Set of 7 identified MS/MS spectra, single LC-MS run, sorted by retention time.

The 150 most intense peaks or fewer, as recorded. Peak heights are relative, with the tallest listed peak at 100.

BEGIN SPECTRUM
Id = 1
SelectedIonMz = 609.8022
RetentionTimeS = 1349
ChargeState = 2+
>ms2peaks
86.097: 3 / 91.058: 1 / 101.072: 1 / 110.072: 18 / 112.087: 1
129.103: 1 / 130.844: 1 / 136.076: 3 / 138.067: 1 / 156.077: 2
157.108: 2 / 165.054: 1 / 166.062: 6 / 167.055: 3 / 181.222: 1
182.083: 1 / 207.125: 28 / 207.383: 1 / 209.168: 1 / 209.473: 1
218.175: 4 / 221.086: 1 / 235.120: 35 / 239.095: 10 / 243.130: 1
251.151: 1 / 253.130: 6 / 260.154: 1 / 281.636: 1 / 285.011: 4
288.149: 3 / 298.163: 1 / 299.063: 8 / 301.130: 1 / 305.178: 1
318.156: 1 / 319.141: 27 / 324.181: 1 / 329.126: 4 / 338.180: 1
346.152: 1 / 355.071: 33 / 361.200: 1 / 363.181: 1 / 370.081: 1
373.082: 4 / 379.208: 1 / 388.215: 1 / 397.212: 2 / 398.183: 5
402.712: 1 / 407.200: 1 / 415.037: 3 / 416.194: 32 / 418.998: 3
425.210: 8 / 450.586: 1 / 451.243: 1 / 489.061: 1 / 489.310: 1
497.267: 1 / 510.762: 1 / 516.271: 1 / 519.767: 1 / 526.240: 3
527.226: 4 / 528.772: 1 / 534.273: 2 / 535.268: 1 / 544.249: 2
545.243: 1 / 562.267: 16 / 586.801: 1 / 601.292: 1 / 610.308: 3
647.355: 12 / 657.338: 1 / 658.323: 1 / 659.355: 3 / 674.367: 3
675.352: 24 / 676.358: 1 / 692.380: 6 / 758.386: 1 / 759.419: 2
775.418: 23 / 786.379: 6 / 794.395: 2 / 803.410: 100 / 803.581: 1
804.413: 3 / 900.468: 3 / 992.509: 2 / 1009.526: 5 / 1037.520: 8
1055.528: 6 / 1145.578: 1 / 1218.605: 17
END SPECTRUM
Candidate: RMHHIQPHY
ID confidence: 99%
Alternatives: nothing close
Theoretical neutral mass: 1217.5876 Da
Cleavages seen: 7 of 8
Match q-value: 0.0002
From protein: Mediator of RNA polymerase II transcription subunit 23 (MED23, Q9ULK4)
Interpreted peaks:
ion	m/z
b_6+	803.410
int PH	235.120
y_3+	416.194
int PH-CO	207.125
y_2+	319.141
b_5+	675.352
a_6+	775.418
H immonium	110.072
b_4+	562.267
a_5+	647.355
b_3+	425.210
b_8+	1037.520
b_6-NH3+	786.379
a_8+	1009.526
y_3-H2O+	398.183
y_4-NH3+	527.226
y_4-H2O+	526.240
b_7+	900.468
L/I immonium	86.097
Y immonium	136.076
b_6+ iso1	804.413
b_2+	288.149
a_3+	397.212
a_4+	534.273
y_4+	544.249
y_6+	794.395
b_4++	281.636
y_5+	657.338
Q immonium	101.072
y_2-H2O+	301.130
R-NH3 immonium	112.087
p-NH3++	601.292
b_5++	338.180
b_3-H2O+	407.200
int HHIQ	516.271
b_4-NH3+	545.243
b_5-NH3+	658.323
y_1+	182.083
b_5+ iso1	676.358
int HIQ	379.208
a_2+	260.154
int HI	251.151

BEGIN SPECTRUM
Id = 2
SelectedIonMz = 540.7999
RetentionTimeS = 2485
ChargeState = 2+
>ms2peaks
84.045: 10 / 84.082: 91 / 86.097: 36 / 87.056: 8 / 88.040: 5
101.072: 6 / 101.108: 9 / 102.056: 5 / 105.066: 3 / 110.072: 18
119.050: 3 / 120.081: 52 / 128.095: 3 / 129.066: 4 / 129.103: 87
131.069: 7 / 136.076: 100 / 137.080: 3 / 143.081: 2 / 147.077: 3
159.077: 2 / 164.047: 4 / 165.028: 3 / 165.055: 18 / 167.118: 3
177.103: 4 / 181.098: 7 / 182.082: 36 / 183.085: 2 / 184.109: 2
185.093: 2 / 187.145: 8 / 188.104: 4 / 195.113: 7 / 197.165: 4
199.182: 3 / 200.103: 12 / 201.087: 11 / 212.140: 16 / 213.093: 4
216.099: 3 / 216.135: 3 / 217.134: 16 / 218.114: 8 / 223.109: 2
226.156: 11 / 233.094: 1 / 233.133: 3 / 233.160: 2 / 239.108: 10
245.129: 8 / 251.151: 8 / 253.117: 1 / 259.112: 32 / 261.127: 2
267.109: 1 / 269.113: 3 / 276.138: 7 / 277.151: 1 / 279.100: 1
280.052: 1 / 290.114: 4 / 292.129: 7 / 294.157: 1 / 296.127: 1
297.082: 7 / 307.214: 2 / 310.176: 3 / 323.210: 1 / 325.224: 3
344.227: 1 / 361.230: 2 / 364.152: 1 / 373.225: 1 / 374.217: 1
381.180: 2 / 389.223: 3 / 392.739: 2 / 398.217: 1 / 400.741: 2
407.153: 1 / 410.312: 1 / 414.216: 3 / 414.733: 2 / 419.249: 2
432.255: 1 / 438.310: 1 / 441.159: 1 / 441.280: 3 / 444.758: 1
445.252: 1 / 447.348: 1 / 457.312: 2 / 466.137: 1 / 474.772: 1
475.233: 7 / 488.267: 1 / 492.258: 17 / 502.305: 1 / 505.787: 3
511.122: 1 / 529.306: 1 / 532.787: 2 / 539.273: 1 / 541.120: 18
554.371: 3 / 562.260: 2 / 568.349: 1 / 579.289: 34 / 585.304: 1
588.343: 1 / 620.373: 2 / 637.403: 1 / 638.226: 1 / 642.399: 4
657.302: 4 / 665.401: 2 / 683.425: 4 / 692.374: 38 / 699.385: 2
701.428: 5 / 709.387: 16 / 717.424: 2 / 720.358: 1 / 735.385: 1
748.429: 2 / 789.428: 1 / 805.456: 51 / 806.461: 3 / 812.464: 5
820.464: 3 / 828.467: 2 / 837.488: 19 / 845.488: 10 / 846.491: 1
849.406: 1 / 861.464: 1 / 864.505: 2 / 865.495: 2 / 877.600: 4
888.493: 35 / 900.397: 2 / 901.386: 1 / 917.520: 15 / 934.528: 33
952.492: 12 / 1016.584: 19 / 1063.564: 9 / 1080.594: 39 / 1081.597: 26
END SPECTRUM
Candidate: KM[Oxidation]IISPGRY
ID confidence: 99%
Alternatives: nothing close
Theoretical neutral mass: 1079.5798 Da
Cleavages seen: 6 of 8
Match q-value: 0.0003
From protein: Protein mono-ADP-ribosyltransferase PARP14 (PARP14, Q460N5)
Interpreted peaks:
ion	m/z
Y immonium	136.076
K-NH3 immonium	84.082
y_7+	805.456
p+	1080.594
y_6+	692.374
L/I immonium	86.097
y_1+	182.082
y_8-CH4SO+	888.493
y_5+	579.289
b_2-NH3+	259.112
p+ iso1	1081.597
y_4+	492.258
b_2-CH4SO+	212.140
y_8+	952.492
a_1+	101.108
y_4-NH3+	475.233
b_2+	276.138
b_3-CH4SO+	325.224
y_7+ iso1	806.461
Y immonium iso1	137.080
b_3+	389.223
y_5-NH3+	562.260
y_1+ iso1	183.085
a_3+	361.230
b_4-CH4SO+	438.310
b_4+	502.305
int SPGR	398.217

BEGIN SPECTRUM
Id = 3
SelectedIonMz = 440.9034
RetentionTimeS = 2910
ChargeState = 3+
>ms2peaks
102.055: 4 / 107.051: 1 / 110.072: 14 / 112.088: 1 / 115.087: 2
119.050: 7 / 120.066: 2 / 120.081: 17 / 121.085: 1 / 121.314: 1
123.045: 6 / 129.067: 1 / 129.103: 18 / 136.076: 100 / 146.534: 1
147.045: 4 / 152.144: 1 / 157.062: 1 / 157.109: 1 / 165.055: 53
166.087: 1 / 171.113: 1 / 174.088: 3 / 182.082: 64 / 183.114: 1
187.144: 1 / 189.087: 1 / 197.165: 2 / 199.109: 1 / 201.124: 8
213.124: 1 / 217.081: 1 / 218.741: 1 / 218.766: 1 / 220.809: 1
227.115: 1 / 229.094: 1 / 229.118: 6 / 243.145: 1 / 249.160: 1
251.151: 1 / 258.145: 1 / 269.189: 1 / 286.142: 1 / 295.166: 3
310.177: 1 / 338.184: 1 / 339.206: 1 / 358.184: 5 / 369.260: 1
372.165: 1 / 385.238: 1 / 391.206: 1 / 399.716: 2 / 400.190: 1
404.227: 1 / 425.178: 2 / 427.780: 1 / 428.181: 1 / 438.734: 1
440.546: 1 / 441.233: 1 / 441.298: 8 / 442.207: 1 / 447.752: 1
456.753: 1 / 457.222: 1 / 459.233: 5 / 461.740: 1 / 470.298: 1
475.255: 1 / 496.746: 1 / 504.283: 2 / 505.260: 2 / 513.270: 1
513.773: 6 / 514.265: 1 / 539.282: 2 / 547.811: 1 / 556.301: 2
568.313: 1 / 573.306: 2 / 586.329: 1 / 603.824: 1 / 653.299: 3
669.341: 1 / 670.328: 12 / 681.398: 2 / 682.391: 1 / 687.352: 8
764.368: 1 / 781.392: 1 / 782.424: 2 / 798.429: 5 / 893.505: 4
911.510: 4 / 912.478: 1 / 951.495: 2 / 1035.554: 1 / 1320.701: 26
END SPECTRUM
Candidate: NSRTPNKIDLY
ID confidence: 99%
Alternatives: nothing close
Theoretical neutral mass: 1319.6834 Da
Cleavages seen: 8 of 10
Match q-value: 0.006
From protein: Voltage-dependent calcium channel subunit alpha-2/delta-1 (CACNA2D1, P54289)
Interpreted peaks:
ion	m/z
Y immonium	136.076
y_1+	182.082
p+	1320.701
b_6+	670.328
int ID-CO	201.124
int ID	229.118
b_9++	513.773
b_7+	798.429
b_3+	358.184
b_4+	459.233
b_8+	911.510
b_8-H2O+	893.505
y_2+	295.166
b_6-NH3+	653.299
a_2+	174.088
int PNKIDL	681.398
b_7++	399.716
b_7-NH3+	781.392
R-NH3 immonium	112.088
int TP	199.109
int KIDL	470.298
int NK	243.145
b_7-NH3++	391.206
int PNKID	568.313
y_10++	603.824
int TP-CO	171.113

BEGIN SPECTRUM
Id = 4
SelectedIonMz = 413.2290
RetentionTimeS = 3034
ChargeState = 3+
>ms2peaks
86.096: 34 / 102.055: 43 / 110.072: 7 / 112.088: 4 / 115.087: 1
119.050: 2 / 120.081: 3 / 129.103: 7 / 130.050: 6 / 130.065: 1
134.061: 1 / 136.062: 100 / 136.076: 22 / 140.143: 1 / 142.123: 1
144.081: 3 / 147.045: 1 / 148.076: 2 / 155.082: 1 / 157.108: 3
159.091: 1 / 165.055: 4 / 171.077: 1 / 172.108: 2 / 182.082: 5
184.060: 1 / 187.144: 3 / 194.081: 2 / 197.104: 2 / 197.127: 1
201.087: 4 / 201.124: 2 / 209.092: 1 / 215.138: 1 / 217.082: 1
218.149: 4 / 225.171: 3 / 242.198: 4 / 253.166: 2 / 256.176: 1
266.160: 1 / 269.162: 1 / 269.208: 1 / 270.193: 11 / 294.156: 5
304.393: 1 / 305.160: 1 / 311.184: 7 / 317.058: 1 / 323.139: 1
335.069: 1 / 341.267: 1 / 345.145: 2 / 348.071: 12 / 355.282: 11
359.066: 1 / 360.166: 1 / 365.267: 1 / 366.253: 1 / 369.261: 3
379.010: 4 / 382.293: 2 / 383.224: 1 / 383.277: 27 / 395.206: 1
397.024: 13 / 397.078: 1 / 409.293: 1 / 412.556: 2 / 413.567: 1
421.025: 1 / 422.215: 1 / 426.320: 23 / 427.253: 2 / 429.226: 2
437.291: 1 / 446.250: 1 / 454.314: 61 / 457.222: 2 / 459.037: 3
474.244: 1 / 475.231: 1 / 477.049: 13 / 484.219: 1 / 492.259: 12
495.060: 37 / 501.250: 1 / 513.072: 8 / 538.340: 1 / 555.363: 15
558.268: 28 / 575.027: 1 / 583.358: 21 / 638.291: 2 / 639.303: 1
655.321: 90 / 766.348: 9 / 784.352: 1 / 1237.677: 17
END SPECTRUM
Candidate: RIIAEPGRYY
ID confidence: 99%
Alternatives: nothing close
Theoretical neutral mass: 1236.6615 Da
Cleavages seen: 8 of 9
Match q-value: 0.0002
From protein: Ornithine decarboxylase (ODC1, P11926)
Interpreted peaks:
ion	m/z
y_5+	655.321
b_4+	454.314
E immonium	102.055
L/I immonium	86.096
y_4+	558.268
b_3+	383.277
a_4+	426.320
Y immonium	136.076
b_5+	583.358
p+	1237.677
a_5+	555.363
a_3+	355.282
b_2+	270.193
y_6-H2O+	766.348
int PGR	311.184
y_1+	182.082
int AE	201.087
a_2+	242.198
R-NH3 immonium	112.088
b_2-NH3+	253.166
int IIAE	427.253
y_2+	345.145
y_5-NH3+	638.291
int PG	155.082
b_3-NH3+	366.253
y_3-NH3+	484.219
y_3+	501.250
b_4-NH3+	437.291
int PGRY	474.244
b_3-H2O+	365.267

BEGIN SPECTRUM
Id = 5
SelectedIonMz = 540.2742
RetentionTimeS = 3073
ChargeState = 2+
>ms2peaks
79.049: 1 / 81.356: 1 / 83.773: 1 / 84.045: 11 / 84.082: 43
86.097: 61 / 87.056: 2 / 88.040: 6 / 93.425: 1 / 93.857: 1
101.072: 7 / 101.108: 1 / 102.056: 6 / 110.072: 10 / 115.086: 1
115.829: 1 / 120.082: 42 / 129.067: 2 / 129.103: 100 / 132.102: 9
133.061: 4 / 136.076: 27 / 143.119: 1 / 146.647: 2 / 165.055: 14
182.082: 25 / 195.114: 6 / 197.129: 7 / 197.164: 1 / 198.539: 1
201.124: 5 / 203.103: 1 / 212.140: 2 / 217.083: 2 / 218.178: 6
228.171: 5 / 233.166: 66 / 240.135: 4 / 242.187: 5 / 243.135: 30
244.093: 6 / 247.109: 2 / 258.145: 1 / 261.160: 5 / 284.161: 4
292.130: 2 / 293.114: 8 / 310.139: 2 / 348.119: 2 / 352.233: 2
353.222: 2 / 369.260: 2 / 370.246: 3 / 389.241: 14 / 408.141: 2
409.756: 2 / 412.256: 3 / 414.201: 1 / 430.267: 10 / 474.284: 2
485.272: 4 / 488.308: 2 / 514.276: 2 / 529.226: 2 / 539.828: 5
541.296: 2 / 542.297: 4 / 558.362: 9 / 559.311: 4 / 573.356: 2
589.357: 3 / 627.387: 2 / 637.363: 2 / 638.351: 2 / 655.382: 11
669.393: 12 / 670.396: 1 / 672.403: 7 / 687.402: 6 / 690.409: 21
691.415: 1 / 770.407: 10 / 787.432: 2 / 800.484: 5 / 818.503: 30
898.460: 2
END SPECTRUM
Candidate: KLQDGLDQY
ID confidence: 99%
Alternatives: nothing close
Theoretical neutral mass: 1078.5295 Da
Cleavages seen: 7 of 8
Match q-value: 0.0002
From protein: Armadillo-like helical domain-containing protein 3 (ARMH3, Q5T2E6)
Interpreted peaks:
ion	m/z
L/I immonium	86.097
K-NH3 immonium	84.082
b_4++	243.135
Y immonium	136.076
y_1+	182.082
b_6+	655.382
Q-NH3 immonium	84.045
b_7+	770.407
y_2-NH3+	293.114
Q immonium	101.072
D immonium	88.040
b_2+	242.187
b_4+	485.272
b_5+	542.297
b_3+	370.246
y_3-NH3+	408.141
b_6-H2O+	637.363
a_6+	627.387
b_3-NH3+	353.222
b_8+	898.460
y_2-H2O+	292.130
b_6-NH3+	638.351
y_2+	310.139
b_3-H2O+	352.233
int LQDG	414.201
a_1+	101.108
Likely co-fragmented peptide: FIKTTVKEL/2 at m/z 539.83, with y_1+ 132.102, b_2+ 261.160, y_3+ 389.241, y_4+ 488.308, y_5+ 589.357, y_6+ 690.409, y_7+ 818.503

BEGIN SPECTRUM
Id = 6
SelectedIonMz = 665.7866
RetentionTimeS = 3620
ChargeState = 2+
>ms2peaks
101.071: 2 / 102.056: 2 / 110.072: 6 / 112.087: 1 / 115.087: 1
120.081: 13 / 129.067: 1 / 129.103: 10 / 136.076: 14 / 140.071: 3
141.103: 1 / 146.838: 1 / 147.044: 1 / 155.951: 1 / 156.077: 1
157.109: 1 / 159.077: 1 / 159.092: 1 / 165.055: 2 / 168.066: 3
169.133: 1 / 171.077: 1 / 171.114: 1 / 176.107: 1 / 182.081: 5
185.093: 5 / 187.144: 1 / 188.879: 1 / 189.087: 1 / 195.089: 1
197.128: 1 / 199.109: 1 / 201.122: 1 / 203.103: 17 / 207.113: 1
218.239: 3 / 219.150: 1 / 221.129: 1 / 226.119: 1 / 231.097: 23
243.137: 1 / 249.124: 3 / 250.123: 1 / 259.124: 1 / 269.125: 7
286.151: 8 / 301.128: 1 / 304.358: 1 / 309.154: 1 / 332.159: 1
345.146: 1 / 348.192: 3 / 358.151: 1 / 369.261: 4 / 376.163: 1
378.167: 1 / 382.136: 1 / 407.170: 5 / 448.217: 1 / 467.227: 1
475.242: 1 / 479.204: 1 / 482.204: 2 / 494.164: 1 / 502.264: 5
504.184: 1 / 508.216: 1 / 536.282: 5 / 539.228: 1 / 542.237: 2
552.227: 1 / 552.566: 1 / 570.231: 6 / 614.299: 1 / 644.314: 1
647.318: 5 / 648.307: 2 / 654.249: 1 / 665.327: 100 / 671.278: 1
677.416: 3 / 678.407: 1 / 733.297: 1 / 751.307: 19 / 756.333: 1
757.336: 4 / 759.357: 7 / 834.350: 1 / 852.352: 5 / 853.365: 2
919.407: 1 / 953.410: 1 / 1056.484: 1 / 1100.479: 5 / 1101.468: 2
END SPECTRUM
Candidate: TEFTTPDGHYY
ID confidence: 99%
Alternatives: nothing close
Theoretical neutral mass: 1329.5513 Da
Cleavages seen: 9 of 10
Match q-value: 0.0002
From protein: Plasminogen activator inhibitor 1 (SERPINE1, P05121)
Interpreted peaks:
ion	m/z
b_2+	231.097
y_6+	751.307
a_2+	203.103
Y immonium	136.076
F immonium	120.081
int PDGHY	570.231
H immonium	110.072
y_9+	1100.479
int PDGH	407.170
y_7+	852.352
y_1+	182.081
int FT	249.124
E immonium	102.056
y_3+	482.204
int TP	199.109
b_3+	378.167
y_8+	953.410
int FT-CO	221.129
y_2+	345.146
y_4+	539.228
int GH	195.089
y_7-H2O+	834.350
y_5+	654.249
y_6-H2O+	733.297
int GHY	358.151
int HY	301.128
y_6++	376.163
int TP-CO	171.114

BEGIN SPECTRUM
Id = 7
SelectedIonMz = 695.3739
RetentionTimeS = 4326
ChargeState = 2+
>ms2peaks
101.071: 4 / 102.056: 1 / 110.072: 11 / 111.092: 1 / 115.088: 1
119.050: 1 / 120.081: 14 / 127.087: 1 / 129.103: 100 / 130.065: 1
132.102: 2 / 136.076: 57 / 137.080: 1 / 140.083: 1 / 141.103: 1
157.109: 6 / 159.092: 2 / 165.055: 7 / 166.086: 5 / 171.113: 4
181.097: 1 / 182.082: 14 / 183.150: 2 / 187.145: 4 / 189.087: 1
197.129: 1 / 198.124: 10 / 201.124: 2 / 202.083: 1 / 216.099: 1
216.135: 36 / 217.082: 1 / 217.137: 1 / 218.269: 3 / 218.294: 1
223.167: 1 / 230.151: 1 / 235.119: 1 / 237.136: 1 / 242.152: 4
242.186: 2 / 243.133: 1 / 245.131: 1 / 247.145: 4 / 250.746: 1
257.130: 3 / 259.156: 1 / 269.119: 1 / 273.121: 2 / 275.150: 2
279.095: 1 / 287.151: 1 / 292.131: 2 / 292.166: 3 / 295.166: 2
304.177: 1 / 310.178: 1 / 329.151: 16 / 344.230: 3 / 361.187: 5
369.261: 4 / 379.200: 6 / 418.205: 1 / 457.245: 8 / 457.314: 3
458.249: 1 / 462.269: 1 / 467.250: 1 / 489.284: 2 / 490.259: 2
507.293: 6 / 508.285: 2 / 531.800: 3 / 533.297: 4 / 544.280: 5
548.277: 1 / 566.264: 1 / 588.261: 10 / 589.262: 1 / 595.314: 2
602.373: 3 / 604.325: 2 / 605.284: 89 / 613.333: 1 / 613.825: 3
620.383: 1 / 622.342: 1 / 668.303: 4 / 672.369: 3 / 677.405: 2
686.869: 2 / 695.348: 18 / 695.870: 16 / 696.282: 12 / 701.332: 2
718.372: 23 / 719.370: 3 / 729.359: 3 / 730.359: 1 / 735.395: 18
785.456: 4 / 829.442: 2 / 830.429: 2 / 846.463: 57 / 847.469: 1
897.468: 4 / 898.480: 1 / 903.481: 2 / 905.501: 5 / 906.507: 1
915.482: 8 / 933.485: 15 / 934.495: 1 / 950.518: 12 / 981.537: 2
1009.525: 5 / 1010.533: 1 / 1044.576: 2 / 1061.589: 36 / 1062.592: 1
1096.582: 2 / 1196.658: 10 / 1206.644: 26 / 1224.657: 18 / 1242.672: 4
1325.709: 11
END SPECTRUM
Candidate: RFWDIKSKYF
ID confidence: 99%
Alternatives: nothing close
Theoretical neutral mass: 1388.7241 Da
Cleavages seen: 8 of 9
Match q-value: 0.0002
From protein: Histone-lysine N-methyltransferase EHMT2 (EHMT2, Q96KQ7)
Interpreted peaks:
ion	m/z
b_4+	605.284
b_6+	846.463
Y immonium	136.076
b_8+	1061.589
int KS	216.135
b_9-H2O+	1206.644
b_5+	718.372
b_9+	1224.657
y_2+	329.151
b_7+	933.485
F immonium	120.081
b_4-NH3+	588.261
a_9+	1196.658
int KS-H2O	198.124
y_3+	457.245
b_7-H2O+	915.482
int KSKY	507.293
int SKY	379.200
int SKY-H2O	361.187
y_4+	544.280
y_1+	166.086
a_7+	905.501
y_6+	785.456
int IKSK	457.314
int KY	292.166
b_5+ iso1	719.370
int KSK	344.230
y_5+	672.369
b_3+	490.259
b_6-NH3+	829.442
int IK	242.186
b_9-NH3++	604.325
W immonium	159.092
b_5-NH3+	701.332
b_8-NH3+	1044.576
b_7++	467.250
b_2-NH3+	287.151
b_7+ iso1	934.495
Y immonium iso1	137.080
b_2+	304.177
a_3+	462.269
b_8+ iso1	1062.592
b_6+ iso1	847.469
y_3+ iso1	458.249
int KS iso1	217.137
b_4-NH3+ iso1	589.262
a_7+ iso1	906.507

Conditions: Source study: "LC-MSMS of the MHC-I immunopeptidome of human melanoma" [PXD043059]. The sample material stems from Homo sapiens. Sample details: extract: MHC class I immunoprecipitated peptides. Enzyme: none (no digestion step). Instrument used: orbitrap.